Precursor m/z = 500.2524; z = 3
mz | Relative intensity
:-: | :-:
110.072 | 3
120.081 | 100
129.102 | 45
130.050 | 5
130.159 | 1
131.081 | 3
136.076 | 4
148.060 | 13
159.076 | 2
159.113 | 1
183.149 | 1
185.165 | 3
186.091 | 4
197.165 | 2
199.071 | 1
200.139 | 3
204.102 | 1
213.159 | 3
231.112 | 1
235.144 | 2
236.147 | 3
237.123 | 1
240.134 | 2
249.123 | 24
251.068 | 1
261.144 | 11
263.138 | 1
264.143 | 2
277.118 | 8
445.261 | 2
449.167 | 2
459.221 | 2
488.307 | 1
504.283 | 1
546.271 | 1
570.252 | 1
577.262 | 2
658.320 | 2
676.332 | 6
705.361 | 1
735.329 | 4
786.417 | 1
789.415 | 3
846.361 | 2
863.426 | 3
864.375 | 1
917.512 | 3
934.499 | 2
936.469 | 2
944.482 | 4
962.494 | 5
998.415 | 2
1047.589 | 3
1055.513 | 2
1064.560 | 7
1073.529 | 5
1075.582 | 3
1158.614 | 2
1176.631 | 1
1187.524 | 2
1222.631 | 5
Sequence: FESAKGDFEKVLE (confidence 98%)
Formula: C68H103N15O23 | Mass error: +0.2 ppm | Share of listed intensity explained: 60% | Bond coverage: 7 of 12 | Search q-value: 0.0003 | From protein: Peptidyl-prolyl cis-trans isomerase FKBP5 (FKBP5, Q13451) | Protein positions: 367-379 | Precursor neutral mass: 1497.735 Da | Residues the ladder does not order: F1-E2, S3-A4, G6-D7, F8-E9, K10-V11
Fragment ions: 120.081 Imm-F, 130.050 y1-H2O, 131.081 internal-SA-CO, 148.060 y1, 159.076 internal-SA, 185.165 internal-VL-CO, 200.139 internal-AK, 213.159 internal-VL, 236.147 y4-NH3 2+, 249.123 a2, 261.144 y2, 277.118 b2, 449.167 internal-GDFE, 488.307 y4, 504.283 internal-FEKV, 735.329 b7, 936.469 y8, 1064.560 y9, 1222.631 y11

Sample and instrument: The sample was prepared from Homo sapiens. Protease: Glu-C. Mass spectrometer used: Q Exactive. The software merged each recognised isotope cluster into one peak at charge 1.